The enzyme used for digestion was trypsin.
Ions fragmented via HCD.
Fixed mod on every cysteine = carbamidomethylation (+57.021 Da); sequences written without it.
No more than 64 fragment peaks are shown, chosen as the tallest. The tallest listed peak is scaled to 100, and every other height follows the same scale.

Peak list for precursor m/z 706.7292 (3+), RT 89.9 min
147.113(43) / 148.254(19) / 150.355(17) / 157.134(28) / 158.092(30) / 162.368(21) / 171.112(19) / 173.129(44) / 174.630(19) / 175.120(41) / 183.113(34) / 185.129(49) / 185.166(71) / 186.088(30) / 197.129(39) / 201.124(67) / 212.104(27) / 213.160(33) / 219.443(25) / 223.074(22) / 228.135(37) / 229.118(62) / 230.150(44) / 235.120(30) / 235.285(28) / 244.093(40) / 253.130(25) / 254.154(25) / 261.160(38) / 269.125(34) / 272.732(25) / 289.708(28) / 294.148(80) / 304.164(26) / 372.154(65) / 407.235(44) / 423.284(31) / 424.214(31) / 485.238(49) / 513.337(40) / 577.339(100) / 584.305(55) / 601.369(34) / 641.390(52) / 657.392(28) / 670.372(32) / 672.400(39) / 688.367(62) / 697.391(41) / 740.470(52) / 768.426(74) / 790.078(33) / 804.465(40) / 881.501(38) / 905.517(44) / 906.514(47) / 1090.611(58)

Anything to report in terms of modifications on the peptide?
Yes - oxidation on M18.

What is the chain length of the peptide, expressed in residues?
It contains 19 residues.

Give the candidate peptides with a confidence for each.
VLDQQIALFGQTVQGLLM(+15.99)K (0.99)

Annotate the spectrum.
147.113: y1, 185.166: a2, 213.160: b2, 230.150: y2-CH4SO, 294.148: y2, 372.154: int DQQ, 407.235: y3, 485.238: int LDQQ, 513.337: y5-CH4SO, 577.339: y5, 584.305: b5, 688.367: y6-NH3, 697.391: b6, 740.470: y7-CH4SO, 768.426: b7, 804.465: y7, 881.501: b8, 905.517: y8, 906.514: y8 M+1